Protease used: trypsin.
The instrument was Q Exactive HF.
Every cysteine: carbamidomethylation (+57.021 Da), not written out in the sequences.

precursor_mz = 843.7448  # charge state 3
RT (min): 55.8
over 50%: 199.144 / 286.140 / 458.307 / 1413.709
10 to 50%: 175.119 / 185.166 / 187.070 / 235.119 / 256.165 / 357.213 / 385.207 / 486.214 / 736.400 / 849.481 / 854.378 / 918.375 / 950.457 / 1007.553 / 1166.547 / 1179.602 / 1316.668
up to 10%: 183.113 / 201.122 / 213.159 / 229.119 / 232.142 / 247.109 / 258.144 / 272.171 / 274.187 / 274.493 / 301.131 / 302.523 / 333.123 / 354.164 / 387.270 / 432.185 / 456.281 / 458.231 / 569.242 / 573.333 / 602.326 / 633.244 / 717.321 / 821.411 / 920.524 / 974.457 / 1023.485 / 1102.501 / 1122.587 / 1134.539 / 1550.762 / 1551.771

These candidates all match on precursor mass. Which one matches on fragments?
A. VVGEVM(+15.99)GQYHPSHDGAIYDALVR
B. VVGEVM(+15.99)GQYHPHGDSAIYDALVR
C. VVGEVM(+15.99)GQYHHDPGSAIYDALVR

Chosen: B (VVGEVM(+15.99)GQYHPHGDSAIYDALVR).

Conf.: 0.99
Fragment ions: b2 at 199.144, y13 at 1413.709, internal VGE at 286.140, y4 at 458.307, internal GE at 187.070, b4 at 385.207, y1 at 175.119, internal HP at 235.119, y11 at 1179.602, b3 at 256.165, y9 at 1007.553, y6 at 736.400, a4 at 357.213, y12 at 1316.668, y7 at 849.481, internal LV-CO at 185.166, internal VM(+15.99) at 247.109, y5 at 573.333, y8 at 920.524, internal YH at 301.131, internal LV at 213.159, internal EV-CO at 201.122, internal EV at 229.119, y2 at 274.187, y18^2 at 1023.485, y10 at 1122.587, internal M(+15.99)GQ at 333.123, y14+i at 1551.771, y14 at 1550.762, y3 at 387.270